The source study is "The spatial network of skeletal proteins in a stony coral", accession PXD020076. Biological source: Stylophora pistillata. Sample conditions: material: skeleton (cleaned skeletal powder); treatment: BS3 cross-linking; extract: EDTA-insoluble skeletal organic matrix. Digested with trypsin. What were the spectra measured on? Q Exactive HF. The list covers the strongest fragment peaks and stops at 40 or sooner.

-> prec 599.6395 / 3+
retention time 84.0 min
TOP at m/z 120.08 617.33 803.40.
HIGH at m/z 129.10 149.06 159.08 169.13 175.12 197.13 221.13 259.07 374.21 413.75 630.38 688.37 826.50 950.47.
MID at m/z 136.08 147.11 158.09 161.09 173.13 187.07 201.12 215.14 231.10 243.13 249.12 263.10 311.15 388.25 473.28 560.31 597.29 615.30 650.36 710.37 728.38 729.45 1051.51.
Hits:
  TSTTELLTFN[Deamidated]AGSVAQR	almost certain
Chemical formula: C76H125N21O29; Bonds covered: 9 of 16; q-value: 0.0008; Protein match: Uncharacterized protein (AWC38_SpisGene19252, A0A2B4RH34); Position in protein: 44-60; Protein's organism: Stylophora pistillata; Precursor neutral mass: 1795.897 Da; Order not fixed by the main ion series: T1-L7, A15-Q16
Explained peaks: 120.08 (F immonium); 158.09 (y1-NH3); 159.08 (internal-N[Deamidated]A-CO); 161.09 (a2); 175.12 (y1); 187.07 (internal-N[Deamidated]A); 197.13 (internal-LT-H2O); 215.14 (internal-LT); 221.13 (internal-TF-CO); 231.10 (internal-TE); 243.13 (internal-EL); 249.12 (internal-TF); 263.10 (internal-FN[Deamidated]); 374.21 (y3); 473.28 (y4); 560.31 (y5); 615.30 (b6-H2O); 617.33 (y6); 688.37 (y7); 728.38 (b7-H2O); 803.40 (y8); 950.47 (y9); 1051.51 (y10)